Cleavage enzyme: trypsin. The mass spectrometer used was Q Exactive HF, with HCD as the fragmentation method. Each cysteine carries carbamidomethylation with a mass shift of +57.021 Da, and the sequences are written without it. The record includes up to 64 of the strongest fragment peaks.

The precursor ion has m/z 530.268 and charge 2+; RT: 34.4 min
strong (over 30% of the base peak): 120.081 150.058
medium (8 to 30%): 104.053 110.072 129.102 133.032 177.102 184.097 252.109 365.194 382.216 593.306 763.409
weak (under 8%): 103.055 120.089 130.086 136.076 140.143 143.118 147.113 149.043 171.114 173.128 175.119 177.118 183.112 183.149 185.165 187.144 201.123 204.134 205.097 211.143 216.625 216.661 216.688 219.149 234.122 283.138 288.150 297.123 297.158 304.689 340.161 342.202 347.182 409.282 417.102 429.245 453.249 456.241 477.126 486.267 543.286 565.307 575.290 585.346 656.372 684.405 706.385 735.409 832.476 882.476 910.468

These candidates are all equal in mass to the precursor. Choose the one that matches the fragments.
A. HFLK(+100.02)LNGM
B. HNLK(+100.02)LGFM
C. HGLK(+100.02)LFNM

Pick B, HNLK(+100.02)LGFM.

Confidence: 90%
Peak identities: 150.058 -> y1, 297.123 -> y2, 252.109 -> b2, 365.194 -> b3, 593.306 -> b4, 297.158 -> b4²⁺, 706.385 -> b5, 763.409 -> b6, 382.216 -> b6²⁺, 910.468 -> b7, 347.182 -> b3-H2O, 575.290 -> b4-H2O, 288.150 -> b4-H2O²⁺, 565.307 -> a4, 735.409 -> a6, 143.118 -> LG-CO internal, 171.114 -> LG internal, 177.102 -> GF-CO internal, 205.097 -> GF internal, 342.202 -> LK(+100.02) internal, 456.241 -> NLK(+100.02) internal, 104.053 -> imm. M, 110.072 -> imm. H, 120.081 -> imm. F